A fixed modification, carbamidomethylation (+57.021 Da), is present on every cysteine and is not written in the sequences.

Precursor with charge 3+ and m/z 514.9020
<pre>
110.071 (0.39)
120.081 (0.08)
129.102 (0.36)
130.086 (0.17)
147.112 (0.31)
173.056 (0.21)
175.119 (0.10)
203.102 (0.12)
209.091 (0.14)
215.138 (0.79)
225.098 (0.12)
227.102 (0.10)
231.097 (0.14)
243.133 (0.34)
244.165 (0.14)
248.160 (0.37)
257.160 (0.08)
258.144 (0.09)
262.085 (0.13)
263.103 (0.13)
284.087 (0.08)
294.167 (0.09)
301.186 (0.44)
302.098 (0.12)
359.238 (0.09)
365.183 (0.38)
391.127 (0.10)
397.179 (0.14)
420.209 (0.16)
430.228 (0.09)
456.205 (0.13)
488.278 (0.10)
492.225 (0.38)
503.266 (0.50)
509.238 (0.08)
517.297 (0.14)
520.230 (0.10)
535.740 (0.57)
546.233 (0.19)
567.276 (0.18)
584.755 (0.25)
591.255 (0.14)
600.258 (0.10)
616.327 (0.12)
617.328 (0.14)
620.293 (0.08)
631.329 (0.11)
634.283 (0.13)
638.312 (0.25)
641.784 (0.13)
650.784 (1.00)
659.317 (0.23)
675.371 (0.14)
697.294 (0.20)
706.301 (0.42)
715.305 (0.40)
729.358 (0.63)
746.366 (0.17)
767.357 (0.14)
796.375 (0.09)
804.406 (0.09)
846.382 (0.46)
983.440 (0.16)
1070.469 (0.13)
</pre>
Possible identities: {"LETESHDDSVEGPK": "very high"}
PTMs: none; Elemental formula: C63H99N17O28; Error: -0.2 ppm; Intensity explained: 53%; Bond coverage: 11 of 13; From protein: THO complex subunit 5 (THOC5, Q13769); Position in protein: 637-650; Taxon: Homo sapiens; Neutral mass: 1541.684 Da; Order not fixed by the main ion series: S9-V10
Fragment annotation: 110.071 immonium H | 129.102 y1-18 | 130.086 y1-17 | 147.112 y1 | 203.102 int ET-28 | 215.138 a2 | 225.098 int SH | 231.097 int ET | 243.133 b2 | 244.165 y2 | 301.186 y3 | 430.228 y4 | 492.225 y9^2+ | 535.740 y10^2+ | 591.255 y11-18^2+ | 600.258 y11^2+ | 616.327 y6 | 641.784 y12-18^2+ | 650.784 y12^2+ | 706.301 y13-18^2+ | 715.305 y13^2+ | 846.382 y8 | 983.440 y9 | 1070.469 y10

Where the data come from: The analysed material came from Homo sapiens. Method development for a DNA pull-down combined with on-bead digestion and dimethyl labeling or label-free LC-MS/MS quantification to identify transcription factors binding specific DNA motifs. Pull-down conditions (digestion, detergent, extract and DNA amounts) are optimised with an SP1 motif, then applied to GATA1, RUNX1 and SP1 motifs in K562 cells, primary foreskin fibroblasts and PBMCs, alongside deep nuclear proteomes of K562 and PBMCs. The sample: strain: K562; treatment: none (nuclear proteome); extract: nuclear extract, FASP digest; method: label-free, SAX fractionation; fraction: SAX pH 6. Fragmentation method: HCD.